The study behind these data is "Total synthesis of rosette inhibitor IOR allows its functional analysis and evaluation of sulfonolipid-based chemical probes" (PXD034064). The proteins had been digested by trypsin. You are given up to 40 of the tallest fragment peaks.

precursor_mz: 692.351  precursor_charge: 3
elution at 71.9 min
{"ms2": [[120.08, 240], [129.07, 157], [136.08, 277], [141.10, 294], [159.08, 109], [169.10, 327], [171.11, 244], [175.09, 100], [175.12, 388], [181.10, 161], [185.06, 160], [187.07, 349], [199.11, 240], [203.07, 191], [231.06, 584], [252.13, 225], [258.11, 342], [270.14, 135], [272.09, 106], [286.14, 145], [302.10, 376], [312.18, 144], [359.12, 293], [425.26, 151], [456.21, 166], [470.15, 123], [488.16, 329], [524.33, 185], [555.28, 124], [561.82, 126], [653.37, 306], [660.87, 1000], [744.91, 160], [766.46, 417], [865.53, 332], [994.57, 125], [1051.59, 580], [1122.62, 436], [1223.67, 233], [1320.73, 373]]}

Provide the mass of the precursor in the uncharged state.
2074.031 Da = 3 × (m/z − 1.00728).

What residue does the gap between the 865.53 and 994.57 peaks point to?
With a residue mass of 129.04, glutamate (E) matches the gap of 129.04.

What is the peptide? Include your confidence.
{"DDAGEVPAPTAGEVIEVLHR": "99%"}

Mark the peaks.
internal AG (129.07), internal PA-CO (141.10), internal DA-CO (159.08), internal PA (169.10), internal PT-CO (171.11), y1+ (175.12), internal PT-H2O (181.10), internal DA (187.07), internal PT (199.11), a2+ (203.07), b2+ (231.06), internal APT-H2O (252.13), internal AGE (258.11), internal APT (270.14), internal GEV (286.14), b3+ (302.10), y2+ (312.18), b4+ (359.12), y3+ (425.26), internal PTAGE (456.21), b5-H2O+ (470.15), b5+ (488.16), y4+ (524.33), internal PTAGEV (555.28), y10++ (561.82), y5+ (653.37), y12++ (660.87), y14++ (744.91), y6+ (766.46), y7+ (865.53), y8+ (994.57), y9+ (1051.59), y10+ (1122.62), y11+ (1223.67), y12+ (1320.73)

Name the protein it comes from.
AP-1 complex subunit gamma (PTSG_10511, F2UPV6, Salpingoeca rosetta), residues 421 to 440.

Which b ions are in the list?
b2, b3, b4 and b5.

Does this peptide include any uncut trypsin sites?
None present.